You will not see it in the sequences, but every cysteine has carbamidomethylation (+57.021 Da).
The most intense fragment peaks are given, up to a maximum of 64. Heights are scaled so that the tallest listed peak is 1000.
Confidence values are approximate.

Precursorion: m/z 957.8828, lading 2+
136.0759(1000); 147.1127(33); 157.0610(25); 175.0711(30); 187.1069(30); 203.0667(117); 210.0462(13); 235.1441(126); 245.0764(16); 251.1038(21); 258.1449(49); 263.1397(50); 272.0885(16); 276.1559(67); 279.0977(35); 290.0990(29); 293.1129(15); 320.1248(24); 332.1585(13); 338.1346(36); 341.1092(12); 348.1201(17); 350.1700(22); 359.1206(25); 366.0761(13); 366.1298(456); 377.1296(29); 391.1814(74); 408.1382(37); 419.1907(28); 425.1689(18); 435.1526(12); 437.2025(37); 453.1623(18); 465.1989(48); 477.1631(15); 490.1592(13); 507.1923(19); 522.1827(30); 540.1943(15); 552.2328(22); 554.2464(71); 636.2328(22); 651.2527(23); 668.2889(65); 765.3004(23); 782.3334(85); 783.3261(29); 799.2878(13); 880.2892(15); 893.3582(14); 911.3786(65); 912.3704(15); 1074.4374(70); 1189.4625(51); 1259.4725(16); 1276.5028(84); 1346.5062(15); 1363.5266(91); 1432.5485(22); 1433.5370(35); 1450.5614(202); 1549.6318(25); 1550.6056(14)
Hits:
- SDYVSSSDYENNYDEK: 99%
Modifications: none; Chemical formula: C80H111N19O36; Calculated monoisotopic mass: 1913.7439 Da; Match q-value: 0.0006; Protein: Vitellogenin-3 (vit-3, Q9N4J2); Position in protein: 1498-1513; Measured neutral mass: 1913.751 Da; Residues the ladder does not order: S1-D2
Fragment matches: 136.08 immonium Y; 147.11 y1; 175.07 a2; 187.11 internal VS; 203.07 b2; 235.14 internal YV-CO; 245.08 internal DE; 251.10 internal DY-CO; 258.14 y2-H2O; 263.14 internal YV; 272.09 internal SSD-H2O; 276.16 y2; 279.10 internal DY; 290.10 internal SSD; 293.11 internal YE; 332.16 internal YVS-H2O; 338.13 a3; 348.12 b3-H2O; 350.17 internal YVS; 366.13 b3; 377.13 internal SSSD; 391.18 y3; 408.14 internal DYE; 437.20 a4; 453.16 internal SSDY; 465.20 b4; 522.18 internal DYEN; 552.23 b5; 554.25 y4; 668.29 y5; 765.30 y6-NH3; 782.33 y6; 893.36 y7-H2O; 911.38 y7; 1074.44 y8; 1189.46 y9; 1259.47 y10-NH3; 1276.50 y10; 1346.51 y11-NH3; 1363.53 y11; 1432.55 y12-H2O; 1433.54 y12-NH3; 1450.56 y12; 1549.63 y13

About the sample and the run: Organisms in this study: Caenorhabditis elegans and Homo sapiens. Digestion enzyme: trypsin. The fragmentation method was HCD, and the measurements were made on Q Exactive HF.